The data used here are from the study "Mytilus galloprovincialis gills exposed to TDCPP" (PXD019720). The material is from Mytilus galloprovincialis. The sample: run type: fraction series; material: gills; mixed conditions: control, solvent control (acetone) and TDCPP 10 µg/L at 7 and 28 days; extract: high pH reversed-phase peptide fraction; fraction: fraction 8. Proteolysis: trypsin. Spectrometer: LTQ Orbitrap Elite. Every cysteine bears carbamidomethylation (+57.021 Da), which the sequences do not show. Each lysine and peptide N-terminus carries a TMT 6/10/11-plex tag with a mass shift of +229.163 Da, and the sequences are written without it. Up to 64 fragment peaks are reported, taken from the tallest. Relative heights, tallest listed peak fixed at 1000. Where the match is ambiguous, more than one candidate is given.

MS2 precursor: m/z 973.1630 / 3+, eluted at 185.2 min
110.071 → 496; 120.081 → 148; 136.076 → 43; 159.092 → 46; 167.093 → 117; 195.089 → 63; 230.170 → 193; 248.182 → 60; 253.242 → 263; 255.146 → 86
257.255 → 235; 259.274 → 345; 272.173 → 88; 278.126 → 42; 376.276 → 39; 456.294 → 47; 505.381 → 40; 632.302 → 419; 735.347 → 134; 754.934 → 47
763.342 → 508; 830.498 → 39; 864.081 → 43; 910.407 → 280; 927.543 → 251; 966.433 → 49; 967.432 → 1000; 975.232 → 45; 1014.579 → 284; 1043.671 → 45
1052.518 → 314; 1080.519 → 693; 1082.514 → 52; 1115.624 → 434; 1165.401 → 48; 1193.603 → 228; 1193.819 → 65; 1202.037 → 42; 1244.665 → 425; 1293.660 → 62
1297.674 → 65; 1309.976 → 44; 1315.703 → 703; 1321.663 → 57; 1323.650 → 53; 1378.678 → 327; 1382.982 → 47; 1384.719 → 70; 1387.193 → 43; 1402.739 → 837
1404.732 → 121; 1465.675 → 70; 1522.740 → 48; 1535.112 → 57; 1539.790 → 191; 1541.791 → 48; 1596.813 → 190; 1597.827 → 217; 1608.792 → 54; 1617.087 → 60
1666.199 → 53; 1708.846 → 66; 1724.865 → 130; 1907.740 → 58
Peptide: ACGNMFGLLQGHSAETSGGLLMALPR
Confidence in the match: almost certain
Close rivals: none
Formula: C122[13C]4H206N35[15N]O37S3
Mass error: +2.1 ppm
Explained intensity: 79%
Backbone bonds with an ion: 16 of 25
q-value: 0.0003
Organism: Mytilus galloprovincialis
Precursor neutral mass: 2916.467 Da
Residues whose order the peaks leave open: A1-N4, G18-M22, A23-L24, P25-R26
Peak annotations: {"967.43": "b7", "1402.74": "y14", "1315.70": "y13", "1080.52": "b8", "763.34": "b5", "110.07": "Imm-H", "1115.62": "y11", "1244.67": "y12", "632.30": "b4", "1378.68": "b11", "1052.52": "a8", "1014.58": "y10", "910.41": "b6", "927.54": "y9", "1193.60": "b9", "1597.83": "y16+i", "230.17": "tag ion", "1539.79": "y15", "1596.81": "y16", "120.08": "Imm-F", "735.35": "a5", "1724.87": "y17", "167.09": "internal GH-28", "272.17": "y2", "255.15": "y2-17", "1384.72": "y14-18", "1297.67": "y13-18", "195.09": "internal GH", "1293.66": "a10", "1321.66": "b10", "1323.65": "b24^2", "456.29": "y4"}